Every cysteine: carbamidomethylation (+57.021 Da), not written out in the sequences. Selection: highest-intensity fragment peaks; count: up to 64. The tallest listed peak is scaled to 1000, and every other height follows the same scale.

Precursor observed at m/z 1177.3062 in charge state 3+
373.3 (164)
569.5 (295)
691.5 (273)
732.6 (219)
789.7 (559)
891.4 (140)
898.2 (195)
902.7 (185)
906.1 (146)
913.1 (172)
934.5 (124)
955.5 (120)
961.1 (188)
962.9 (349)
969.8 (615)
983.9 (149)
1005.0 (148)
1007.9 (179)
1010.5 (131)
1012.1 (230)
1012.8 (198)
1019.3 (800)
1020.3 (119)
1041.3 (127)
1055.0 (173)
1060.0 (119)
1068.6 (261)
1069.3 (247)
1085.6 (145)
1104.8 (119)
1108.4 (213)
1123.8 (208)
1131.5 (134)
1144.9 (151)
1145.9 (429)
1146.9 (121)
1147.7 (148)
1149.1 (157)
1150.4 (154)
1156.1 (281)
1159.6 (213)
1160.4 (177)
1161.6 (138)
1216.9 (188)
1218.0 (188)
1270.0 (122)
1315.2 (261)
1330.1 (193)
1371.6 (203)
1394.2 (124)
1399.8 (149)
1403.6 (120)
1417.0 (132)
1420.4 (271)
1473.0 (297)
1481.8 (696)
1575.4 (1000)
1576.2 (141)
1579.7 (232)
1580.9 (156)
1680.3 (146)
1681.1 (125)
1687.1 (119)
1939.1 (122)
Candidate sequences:
1) (+26)-QAGVPIVPGSQGIIENVEEAVSLANEIGYPVIIK	very weak, 35%
Precursor neutral mass: 3528.897 Da
Peaks accounted for:
mz,ion
373.3,y3
569.5,y5
732.6,y6
789.7,y7
902.7,y8
1145.9,y10
1216.9,y11
1330.1,y12
1417.0,y13
1420.4,y27++
691.5,b7
1473.0,b15
1315.2,b26++
1371.6,b27++
1579.7,b31++
1399.8,b28++ or y13-NH3
1146.9,y10 isotope

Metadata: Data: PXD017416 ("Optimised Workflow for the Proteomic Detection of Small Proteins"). Taxonomy: Bacillus subtilis subsp. subtilis str. 168. Sample details: strain: 168 trp+; material: cells (intracellular proteins); extract: Lys-C digest; method: LTQ Orbitrap Elite, CID. How were the ions fragmented? By CID. The fragment scans are low resolution (about ±0.5 m/z).